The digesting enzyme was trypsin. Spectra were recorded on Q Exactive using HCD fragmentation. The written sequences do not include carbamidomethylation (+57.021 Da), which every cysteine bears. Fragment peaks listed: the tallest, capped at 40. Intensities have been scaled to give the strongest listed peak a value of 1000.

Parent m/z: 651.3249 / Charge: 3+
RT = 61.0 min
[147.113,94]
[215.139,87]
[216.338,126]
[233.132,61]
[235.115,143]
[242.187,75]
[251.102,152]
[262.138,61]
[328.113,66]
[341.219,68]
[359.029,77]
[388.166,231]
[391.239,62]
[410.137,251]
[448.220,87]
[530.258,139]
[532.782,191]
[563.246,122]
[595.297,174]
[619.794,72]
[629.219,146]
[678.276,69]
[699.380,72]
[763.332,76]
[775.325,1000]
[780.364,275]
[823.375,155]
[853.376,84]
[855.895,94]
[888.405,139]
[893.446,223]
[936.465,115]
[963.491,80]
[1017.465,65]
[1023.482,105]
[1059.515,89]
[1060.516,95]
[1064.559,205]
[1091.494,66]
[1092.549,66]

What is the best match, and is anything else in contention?
IKPHLMSQELPDDWDK
Confidence in the match: 99%

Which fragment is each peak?
y1: 147.113
b2: 242.187
y2: 262.138
PDD internal: 328.113
y6²⁺: 388.166
y3: 448.220
b9²⁺: 532.782
y4: 563.246
PDDWD internal: 629.219
y5: 678.276
y6: 775.325
y14²⁺: 855.895
y7: 888.405
y8: 1017.465
b9: 1064.559
Likely co-fragmented peptide: IPETYPFNPPK, charge 2, m/z 651.84; its peaks: y3 341.219, y6 699.380, y8 963.491, b9 1059.515